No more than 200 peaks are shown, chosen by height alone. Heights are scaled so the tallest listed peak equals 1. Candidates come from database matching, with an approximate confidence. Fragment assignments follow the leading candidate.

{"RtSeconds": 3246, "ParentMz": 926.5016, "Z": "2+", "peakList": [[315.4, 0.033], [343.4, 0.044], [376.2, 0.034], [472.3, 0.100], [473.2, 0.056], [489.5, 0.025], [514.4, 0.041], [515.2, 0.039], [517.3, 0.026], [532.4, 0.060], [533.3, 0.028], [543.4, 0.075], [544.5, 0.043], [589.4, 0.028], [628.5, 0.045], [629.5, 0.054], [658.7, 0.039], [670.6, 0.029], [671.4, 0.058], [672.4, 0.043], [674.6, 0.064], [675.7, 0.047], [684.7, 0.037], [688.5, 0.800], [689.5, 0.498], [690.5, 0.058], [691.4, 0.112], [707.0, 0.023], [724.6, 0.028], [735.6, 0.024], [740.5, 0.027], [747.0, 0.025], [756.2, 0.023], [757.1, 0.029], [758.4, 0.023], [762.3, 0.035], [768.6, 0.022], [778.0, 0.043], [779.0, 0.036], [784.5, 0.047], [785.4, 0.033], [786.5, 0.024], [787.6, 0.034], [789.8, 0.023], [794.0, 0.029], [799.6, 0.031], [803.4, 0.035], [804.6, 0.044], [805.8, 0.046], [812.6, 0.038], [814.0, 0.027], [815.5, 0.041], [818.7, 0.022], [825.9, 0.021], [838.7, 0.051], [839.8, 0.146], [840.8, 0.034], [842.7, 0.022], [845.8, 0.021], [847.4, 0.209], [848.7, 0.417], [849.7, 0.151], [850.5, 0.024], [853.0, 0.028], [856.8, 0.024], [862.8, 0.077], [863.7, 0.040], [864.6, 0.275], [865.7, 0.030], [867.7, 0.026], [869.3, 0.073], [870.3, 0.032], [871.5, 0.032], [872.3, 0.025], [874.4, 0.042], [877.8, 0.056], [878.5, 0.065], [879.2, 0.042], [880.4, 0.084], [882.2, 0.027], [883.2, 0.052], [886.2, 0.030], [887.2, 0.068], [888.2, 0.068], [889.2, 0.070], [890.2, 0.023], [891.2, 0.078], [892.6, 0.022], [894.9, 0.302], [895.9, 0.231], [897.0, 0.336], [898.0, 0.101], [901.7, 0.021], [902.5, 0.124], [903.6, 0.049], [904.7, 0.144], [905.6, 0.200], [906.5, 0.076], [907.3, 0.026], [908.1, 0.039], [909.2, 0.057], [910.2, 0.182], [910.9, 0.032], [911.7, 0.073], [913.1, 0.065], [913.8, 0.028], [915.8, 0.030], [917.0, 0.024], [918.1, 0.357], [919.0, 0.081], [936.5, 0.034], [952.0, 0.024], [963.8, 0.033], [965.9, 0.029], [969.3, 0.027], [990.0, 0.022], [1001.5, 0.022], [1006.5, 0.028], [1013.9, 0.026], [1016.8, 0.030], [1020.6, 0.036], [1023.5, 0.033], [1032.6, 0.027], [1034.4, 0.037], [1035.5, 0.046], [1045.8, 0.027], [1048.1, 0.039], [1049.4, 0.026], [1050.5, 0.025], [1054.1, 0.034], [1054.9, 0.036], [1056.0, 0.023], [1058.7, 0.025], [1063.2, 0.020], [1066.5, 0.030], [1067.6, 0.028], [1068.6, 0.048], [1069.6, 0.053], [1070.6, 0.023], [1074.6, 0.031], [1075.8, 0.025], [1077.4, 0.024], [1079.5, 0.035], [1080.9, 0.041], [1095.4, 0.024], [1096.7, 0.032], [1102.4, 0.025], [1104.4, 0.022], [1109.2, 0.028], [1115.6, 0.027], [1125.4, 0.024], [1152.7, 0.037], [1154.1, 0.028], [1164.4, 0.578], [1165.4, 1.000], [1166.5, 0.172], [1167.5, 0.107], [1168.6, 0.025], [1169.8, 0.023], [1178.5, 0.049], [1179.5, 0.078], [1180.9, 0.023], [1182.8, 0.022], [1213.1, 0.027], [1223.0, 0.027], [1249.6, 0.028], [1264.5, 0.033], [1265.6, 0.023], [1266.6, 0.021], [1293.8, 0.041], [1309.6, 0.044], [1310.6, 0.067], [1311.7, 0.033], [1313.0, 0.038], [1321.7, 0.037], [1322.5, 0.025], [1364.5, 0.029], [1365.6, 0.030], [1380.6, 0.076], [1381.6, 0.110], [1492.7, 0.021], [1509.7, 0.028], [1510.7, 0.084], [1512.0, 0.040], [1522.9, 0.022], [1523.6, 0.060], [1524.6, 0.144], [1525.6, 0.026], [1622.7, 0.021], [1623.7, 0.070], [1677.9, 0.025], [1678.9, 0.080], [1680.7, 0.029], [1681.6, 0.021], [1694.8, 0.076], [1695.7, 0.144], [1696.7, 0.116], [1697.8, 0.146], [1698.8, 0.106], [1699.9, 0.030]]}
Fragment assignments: {"532.4": "y(2)", "688.5": "y(4)", "343.4": "b(1)", "472.3": "b(2)", "543.4": "b(3)", "902.5": "b(5)", "1049.4": "b(6)", "1164.4": "b(7)", "1677.9": "b(10)", "839.8": "b(10)^2+", "533.3": "y(2) M+1", "903.6": "b(5) M+1"}
Likeliest peptide: [+229.1629]-LEAMC[+125.0477]FDGVK[+229.1629]R, probability 99%
Mods: a TMT 6/10/11-plex tag on the N-terminus, N-ethylmaleimide on C5 and a TMT 6/10/11-plex tag on K10; Molecular formula: C76[13C]8H136N18[15N]2O22S2; Precursor error: +5.3 ppm; Explained intensity: 15%; Cleavages seen: 8 of 10; Residues the ladder does not order: M4-C5, G8-V9

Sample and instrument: Sample origin: Mus musculus. For digestion, trypsin was used. Which instrument and fragmentation? LTQ Orbitrap Velos and CID. Low-resolution MS/MS; allow 0.5 m/z on fragment masses.